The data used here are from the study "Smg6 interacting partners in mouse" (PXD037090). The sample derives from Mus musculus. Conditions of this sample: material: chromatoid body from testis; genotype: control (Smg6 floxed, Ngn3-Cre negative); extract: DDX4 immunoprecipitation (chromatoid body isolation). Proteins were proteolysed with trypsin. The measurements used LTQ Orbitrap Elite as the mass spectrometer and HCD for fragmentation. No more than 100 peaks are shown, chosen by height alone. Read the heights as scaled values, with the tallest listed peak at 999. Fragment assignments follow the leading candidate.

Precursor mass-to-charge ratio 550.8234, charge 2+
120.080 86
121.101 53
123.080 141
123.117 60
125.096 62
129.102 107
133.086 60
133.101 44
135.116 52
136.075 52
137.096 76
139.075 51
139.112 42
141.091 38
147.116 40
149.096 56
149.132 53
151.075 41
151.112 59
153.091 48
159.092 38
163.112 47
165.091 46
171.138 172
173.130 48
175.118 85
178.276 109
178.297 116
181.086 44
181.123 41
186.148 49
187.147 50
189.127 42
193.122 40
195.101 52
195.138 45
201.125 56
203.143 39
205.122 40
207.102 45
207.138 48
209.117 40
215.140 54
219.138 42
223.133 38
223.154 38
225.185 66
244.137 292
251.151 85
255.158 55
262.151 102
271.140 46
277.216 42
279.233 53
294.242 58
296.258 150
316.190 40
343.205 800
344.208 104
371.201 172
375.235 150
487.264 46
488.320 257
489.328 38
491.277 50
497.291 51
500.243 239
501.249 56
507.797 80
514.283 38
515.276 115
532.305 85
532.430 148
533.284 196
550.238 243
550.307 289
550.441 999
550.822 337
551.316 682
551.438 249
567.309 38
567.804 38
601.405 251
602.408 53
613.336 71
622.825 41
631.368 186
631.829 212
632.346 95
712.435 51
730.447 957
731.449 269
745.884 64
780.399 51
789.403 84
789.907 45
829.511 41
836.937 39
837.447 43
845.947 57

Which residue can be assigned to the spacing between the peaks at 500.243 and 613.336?
It works out to 113.093, which fits leucine or isoleucine (L/I) (residue mass 113.084).

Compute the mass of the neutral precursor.
Taking the proton mass 1.00728 off the m/z and then multiplying by 2 gives 1099.632 Da.

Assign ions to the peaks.
mz,ion
175.118,y1+
375.235,y3+
488.320,y4+
601.405,y5+
829.511,y7+
500.243,b4+
613.336,b5+
244.137,a2+
550.822,prec++
489.328,y4+ isotope
501.249,b4+ isotope
602.408,y5+ isotope

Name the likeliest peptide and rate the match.
RDLDLLSLR
Probability: 0.90

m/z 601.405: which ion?
The annotation at m/z 601.405 is y5+, which stands for the last 5 residues (LLSLR), charge 1+.